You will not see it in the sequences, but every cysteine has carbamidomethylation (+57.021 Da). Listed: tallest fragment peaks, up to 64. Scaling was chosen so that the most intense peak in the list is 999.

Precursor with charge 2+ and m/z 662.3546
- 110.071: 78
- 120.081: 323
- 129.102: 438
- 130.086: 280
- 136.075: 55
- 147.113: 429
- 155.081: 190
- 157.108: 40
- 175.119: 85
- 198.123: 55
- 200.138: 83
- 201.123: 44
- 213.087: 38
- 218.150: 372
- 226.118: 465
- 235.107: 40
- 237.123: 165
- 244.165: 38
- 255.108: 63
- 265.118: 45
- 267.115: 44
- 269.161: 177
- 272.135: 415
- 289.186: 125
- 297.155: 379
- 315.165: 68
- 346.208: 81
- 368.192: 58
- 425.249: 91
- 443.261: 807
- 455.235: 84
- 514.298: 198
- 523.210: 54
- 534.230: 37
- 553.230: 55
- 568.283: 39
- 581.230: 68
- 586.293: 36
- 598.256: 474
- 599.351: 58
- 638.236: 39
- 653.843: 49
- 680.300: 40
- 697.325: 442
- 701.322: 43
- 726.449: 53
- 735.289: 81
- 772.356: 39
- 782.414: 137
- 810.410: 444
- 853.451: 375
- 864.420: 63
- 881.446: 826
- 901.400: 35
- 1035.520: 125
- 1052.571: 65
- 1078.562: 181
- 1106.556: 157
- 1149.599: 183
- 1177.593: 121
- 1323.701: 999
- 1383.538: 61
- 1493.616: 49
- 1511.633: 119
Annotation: y1+ at 147.113 | y2+ at 218.150 | y3+ at 289.186 | y4+ at 346.208 | y5+ at 443.261 | y6+ at 514.298 | y8+ at 726.449 | y11+ at 1052.571 | b2+ at 272.135 | b5+ at 598.256 | b6+ at 697.325 | b7+ at 810.410 | b8+ at 881.446 | b10+ at 1035.520 | b11+ at 1106.556 | b12+ at 1177.593 | y1-H2O+ at 129.102 | y1-NH3+ at 130.086 | y2-H2O+ at 200.138 | y2-NH3+ at 201.123 | b2-NH3+ at 255.108 | b5-NH3+ at 581.230 | b6-NH3+ at 680.300 | b8-NH3+ at 864.420 | a7+ at 782.414 | a8+ at 853.451 | a11+ at 1078.562 | a12+ at 1149.599 | precursor-NH3++ at 653.843 | precursor+ at 1323.701 | PG internal at 155.081 | DP internal at 213.087 | APG internal at 226.118 | APGA internal at 297.155
First choice: RDPNDVIAPGAAK
Est. probability: 99%
Modified residues: none
Explained intensity: 81%
Cleavages seen: 9 of 12
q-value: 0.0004
Order not shown by the fragments: R1-D2, P3-D5

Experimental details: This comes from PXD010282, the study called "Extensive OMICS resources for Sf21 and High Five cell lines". Species listed for the study: Spodoptera frugiperda and Trichoplusia ni. Conditions of this sample: strain: Sf21; material: cells; extract: tryptic peptides, high pH reversed-phase prefractionated; method: MaxQuant Andromeda peak list, HCD FTMS. Protease: trypsin. Charge deconvolution was applied to those fragments whose charge was readable.